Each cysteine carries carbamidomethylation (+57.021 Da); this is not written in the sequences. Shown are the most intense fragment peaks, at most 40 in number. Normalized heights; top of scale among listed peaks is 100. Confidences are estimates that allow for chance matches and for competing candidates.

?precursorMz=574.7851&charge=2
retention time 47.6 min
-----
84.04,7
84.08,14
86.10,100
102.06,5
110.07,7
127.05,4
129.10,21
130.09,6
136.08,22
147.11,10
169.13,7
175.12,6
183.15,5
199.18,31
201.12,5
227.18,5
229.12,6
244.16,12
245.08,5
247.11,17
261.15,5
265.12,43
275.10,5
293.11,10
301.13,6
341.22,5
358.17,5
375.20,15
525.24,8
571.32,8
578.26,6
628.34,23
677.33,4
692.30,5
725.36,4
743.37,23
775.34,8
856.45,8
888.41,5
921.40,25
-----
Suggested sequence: EYIDGPVNNK
Reliability: 99%
Modified residues: none
Molecular formula: C50H77N13O18
Calculated monoisotopic mass: 1147.5510 Da
Error: +4.1 ppm
Intensity explained: 68%
Identified fragments: {"immonium E-H2O": 84.04, "immonium K-NH3": 84.08, "immonium L/I": 86.10, "a1": 102.06, "y1-H2O": 129.10, "y1-NH3": 130.09, "immonium Y": 136.08, "y1": 147.11, "internal ID-CO": 201.12, "internal ID": 229.12, "y2": 261.15, "a2": 265.12, "b2-H2O": 275.10, "b2": 293.11, "y3-NH3": 358.17, "y3": 375.20, "y5": 571.32, "y6": 628.34, "y7-H2O": 725.36, "y7": 743.37, "y8": 856.45, "b8": 888.41}

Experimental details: Sample source (organism): Mytilus edulis. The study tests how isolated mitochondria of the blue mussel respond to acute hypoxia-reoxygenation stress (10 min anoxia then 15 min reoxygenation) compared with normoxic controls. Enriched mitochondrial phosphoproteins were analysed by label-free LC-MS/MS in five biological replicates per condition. Sample conditions: material: digestive gland mitochondria; extract: phosphoprotein enrichment; treatment: hypoxia-reoxygenation (10 min anoxia, 15 min reoxygenation). The sample was digested using trypsin. Instrument for these spectra: Q Exactive.